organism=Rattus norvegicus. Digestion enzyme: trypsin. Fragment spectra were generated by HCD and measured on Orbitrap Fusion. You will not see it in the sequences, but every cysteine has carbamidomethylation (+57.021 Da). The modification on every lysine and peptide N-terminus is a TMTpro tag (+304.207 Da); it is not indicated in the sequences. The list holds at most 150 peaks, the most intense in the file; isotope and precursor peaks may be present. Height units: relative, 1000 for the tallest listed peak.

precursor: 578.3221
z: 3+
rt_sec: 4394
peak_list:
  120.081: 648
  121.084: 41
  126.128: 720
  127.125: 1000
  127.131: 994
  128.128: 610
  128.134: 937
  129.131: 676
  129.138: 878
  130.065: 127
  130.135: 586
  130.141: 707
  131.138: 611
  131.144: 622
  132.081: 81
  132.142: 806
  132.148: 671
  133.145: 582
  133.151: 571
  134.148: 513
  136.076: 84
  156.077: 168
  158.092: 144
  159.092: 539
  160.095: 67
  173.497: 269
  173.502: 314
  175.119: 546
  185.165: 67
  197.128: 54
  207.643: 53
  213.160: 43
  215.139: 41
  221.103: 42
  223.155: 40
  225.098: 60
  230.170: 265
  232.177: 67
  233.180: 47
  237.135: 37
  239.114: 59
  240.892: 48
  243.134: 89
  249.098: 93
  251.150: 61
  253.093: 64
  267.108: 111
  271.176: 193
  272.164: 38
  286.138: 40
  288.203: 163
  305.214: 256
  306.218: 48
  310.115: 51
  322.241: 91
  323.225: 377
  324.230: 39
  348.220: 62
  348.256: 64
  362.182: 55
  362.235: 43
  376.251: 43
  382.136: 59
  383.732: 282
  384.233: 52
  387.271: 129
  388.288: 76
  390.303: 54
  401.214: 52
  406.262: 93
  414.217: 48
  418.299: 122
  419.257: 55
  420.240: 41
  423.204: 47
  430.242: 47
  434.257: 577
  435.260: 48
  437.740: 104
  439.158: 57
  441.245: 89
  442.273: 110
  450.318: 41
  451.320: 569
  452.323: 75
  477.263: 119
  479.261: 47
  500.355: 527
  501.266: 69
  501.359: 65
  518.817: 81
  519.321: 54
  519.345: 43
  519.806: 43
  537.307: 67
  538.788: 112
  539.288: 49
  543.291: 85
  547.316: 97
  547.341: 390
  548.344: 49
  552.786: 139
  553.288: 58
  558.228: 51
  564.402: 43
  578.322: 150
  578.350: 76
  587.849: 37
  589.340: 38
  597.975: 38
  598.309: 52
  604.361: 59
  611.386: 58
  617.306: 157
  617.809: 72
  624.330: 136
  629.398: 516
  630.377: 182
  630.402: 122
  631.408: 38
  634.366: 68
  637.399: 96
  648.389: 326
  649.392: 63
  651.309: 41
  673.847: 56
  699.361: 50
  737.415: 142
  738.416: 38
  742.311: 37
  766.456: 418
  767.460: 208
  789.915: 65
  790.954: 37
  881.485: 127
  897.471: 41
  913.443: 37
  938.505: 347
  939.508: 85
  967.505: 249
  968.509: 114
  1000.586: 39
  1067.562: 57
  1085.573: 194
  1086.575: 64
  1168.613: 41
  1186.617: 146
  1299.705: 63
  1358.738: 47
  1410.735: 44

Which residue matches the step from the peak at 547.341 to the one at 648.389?
The two peaks differ by 101.048; this matches threonine (T), residue mass 101.048.

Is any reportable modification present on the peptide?
No, there is none to report.

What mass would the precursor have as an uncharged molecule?
Taking the proton mass 1.00728 off the m/z and then multiplying by 3 gives 1731.944 Da.

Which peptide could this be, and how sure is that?
1. ELTFGDHELVIR [almost certain, 99%]

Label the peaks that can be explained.
immonium F (120.081) | immonium F isotope (121.084) | tag reporter (126.128) | tag reporter (127.125) | tag reporter (127.131) | tag reporter (128.128) | tag reporter (128.134) | tag reporter (129.131) | tag reporter (129.138) | tag reporter (130.135) | tag reporter (130.141) | tag reporter (131.138) | tag reporter (131.144) | tag reporter (132.142) | tag reporter (132.148) | tag reporter (133.145) | tag reporter (133.151) | tag reporter (134.148) | y1-NH3 (158.092) | y1 (175.119) | int(LV-CO) (185.165) | int(LT-H2O) (197.128) | int(LV) (213.160) | int(LT) (215.139) | int(DH-CO) (225.098) | int(HE-CO) (239.114) | int(EL) (243.134) | int(HE-H2O) (249.098) | int(DH) (253.093) | int(HE) (267.108) | y2-NH3 (271.176) | y2 (288.203) | cleaved tag (305.214) | cleaved tag isotope (306.218) | int(GDH) (310.115) | int(DHE) (382.136) | y6++ (383.732) | y6++ isotope (384.233) | y3 (387.271) | a1 (406.262) | b1 (434.257) | b1 isotope (435.260) | int(GDHE) (439.158) | y7++ (441.245) | int(HELV) (479.261) | y4 (500.355) | y4 isotope (501.359) | a2 (519.345) | y9++ (543.291) | b2 (547.341) | b2 isotope (548.344) | b7++ (552.786) | b7++ isotope (553.288) | parent+++ (578.322) | y5-H2O (611.386) | b8++ (617.306) | b8++ isotope (617.809) | y5 (629.398) | b3-H2O (630.377) | y5 isotope (630.402) | y5 2nd isotope (631.408) | b3 (648.389) | b3 isotope (649.392) | b9++ (673.847) | y6 (766.456) | y6 isotope (767.460) | y7 (881.485) | y8 (938.505) | a6 (939.508) | b6 (967.505) | b6 isotope (968.509) | y9-H2O (1067.562) | y9 (1085.573) | y9 isotope (1086.575) | y10-H2O (1168.613) | y10 (1186.617) | y11 (1299.705)

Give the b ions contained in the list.
b1, b2, b3, b6, b7, b8 and b9.

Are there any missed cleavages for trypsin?
None present.

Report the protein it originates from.
Sodium/hydrogen exchanger 6 (Slc9a6, D3ZJ86), residues 684 to 695.

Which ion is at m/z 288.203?
Ion: y2. m/z: 288.203. Corresponds to the last 2 residues (IR), charge 1+.